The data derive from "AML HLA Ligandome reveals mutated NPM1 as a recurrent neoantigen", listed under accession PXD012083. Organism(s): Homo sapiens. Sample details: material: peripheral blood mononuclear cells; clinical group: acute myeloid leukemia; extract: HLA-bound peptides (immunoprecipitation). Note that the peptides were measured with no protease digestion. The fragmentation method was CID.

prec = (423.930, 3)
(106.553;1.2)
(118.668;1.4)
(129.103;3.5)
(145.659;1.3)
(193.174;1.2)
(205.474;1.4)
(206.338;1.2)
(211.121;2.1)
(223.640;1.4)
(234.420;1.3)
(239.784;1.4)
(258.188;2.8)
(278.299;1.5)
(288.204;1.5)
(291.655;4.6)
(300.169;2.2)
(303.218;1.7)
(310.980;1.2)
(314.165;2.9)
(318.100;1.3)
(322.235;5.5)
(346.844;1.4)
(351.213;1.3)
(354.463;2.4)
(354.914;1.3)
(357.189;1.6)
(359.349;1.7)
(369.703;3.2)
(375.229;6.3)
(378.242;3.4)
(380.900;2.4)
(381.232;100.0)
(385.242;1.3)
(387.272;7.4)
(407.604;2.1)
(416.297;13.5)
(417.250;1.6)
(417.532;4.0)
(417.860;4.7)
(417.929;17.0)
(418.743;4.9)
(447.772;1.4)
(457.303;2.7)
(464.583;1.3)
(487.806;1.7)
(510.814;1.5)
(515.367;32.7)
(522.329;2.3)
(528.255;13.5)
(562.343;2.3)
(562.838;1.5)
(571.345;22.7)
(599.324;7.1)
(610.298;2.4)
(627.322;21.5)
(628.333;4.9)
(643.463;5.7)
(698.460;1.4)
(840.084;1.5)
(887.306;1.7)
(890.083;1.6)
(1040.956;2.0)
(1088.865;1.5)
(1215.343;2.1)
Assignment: AREGNVKVLRK
Probability correct: 99%
Neutral mass: 1268.768 Da
Order not fixed by the main ion series: A1-E3, G4-N5
Annotated peaks:
y4+	515.367
b6+	627.322
parent-H2O+++	417.929
y3+	416.297
b5+	528.255
a6+	599.324
y5+	643.463
y5++	322.235
b8-H2O++	418.743
y1-H2O+	129.103
b7-NH3++	369.703
b6++	314.165
y4++	258.188
y8++	457.303
b6-NH3+	610.298
b10++	562.343
b2-NH3+	211.121
y2+	303.218
b3+	357.189